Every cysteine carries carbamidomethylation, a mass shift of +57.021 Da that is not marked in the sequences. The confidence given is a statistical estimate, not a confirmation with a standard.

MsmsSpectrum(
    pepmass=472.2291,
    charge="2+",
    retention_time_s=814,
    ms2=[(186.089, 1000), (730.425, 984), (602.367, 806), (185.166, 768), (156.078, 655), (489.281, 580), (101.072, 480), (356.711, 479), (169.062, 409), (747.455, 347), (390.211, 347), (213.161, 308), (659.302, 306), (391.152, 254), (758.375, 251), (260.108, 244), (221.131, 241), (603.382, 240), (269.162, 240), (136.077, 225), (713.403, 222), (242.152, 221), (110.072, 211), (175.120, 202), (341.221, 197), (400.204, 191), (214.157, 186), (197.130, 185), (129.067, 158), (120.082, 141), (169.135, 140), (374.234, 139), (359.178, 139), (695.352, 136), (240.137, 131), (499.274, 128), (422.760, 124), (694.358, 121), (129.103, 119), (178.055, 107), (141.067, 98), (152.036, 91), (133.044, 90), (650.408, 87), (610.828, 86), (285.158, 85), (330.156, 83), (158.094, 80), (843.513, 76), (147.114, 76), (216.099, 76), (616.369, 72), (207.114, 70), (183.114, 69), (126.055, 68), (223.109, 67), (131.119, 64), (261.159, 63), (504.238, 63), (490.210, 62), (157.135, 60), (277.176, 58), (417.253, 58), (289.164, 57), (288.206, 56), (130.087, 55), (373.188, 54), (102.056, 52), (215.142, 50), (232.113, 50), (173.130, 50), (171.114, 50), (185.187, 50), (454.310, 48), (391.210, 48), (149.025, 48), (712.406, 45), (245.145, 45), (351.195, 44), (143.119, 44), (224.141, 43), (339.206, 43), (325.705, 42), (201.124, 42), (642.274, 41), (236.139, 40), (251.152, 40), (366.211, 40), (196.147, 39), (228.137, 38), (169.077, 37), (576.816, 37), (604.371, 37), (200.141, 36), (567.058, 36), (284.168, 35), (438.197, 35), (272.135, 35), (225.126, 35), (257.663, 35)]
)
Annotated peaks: 156.078 y1 | 269.162 y2 | 400.204 y3 | 499.274 y4 | 659.302 y5 | 330.156 y5^2 | 758.375 y6 | 186.089 b2 | 285.158 b3 | 251.152 y2-H2O | 169.062 b2-NH3 | 158.094 a2 | 359.178 int(VCV) | 391.152 int(CVM) | 504.238 int(CVMI) | 101.072 imm(Q) | 110.072 imm(H) | 133.044 imm(C(cam))
Peptide: GQVCVMIH [confident, 99%]
Calculated mass: 942.4415 Da; Mass error: +2.2 ppm; Share of listed intensity explained: 30%; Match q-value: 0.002; Species: Homo sapiens

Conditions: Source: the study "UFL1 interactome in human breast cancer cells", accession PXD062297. Sampled organism(s): Homo sapiens. The peptides result from digestion with trypsin. Fragmentation: HCD; instrument: Q Exactive.